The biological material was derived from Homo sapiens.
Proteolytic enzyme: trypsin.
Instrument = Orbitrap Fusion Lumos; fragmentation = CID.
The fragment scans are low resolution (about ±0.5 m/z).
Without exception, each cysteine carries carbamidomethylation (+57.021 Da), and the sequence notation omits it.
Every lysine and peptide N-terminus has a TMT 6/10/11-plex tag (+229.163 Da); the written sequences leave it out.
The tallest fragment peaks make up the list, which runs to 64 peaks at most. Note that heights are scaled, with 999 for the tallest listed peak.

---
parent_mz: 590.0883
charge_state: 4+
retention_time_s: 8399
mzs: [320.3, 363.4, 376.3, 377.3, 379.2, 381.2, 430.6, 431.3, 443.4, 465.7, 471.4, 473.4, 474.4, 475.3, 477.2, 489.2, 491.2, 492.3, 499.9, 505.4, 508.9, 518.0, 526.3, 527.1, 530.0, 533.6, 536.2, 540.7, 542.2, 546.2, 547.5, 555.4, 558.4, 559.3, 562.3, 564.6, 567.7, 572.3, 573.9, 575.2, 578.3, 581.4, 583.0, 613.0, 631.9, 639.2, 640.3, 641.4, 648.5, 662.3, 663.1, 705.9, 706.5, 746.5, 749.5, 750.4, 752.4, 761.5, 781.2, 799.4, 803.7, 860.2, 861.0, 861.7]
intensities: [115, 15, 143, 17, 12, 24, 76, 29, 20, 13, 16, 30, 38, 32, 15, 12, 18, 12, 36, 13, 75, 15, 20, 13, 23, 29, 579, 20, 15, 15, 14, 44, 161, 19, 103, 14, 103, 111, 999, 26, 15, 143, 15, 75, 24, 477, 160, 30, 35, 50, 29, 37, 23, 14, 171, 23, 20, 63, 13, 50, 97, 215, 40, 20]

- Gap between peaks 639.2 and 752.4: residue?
  The gap comes to 113.2. The residue that fits is leucine or isoleucine (L/I), residue mass 113.1.

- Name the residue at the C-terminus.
  Arginine, R.

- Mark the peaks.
  y5 (639.2), y5++ (320.3), y6 (752.4), y8++ (613.0), y9++ (662.3), y10++ (705.9), y11++ (749.5), b4 (648.5), b5 (761.5), b9++ (567.7), b11++ (803.7), b12++ (860.2), b9-H2O++ (558.4), y5 isotope (640.3)

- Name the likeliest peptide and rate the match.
  FLSAIVSSVDKIPYGM(ox)R
Confidence in the match: 99%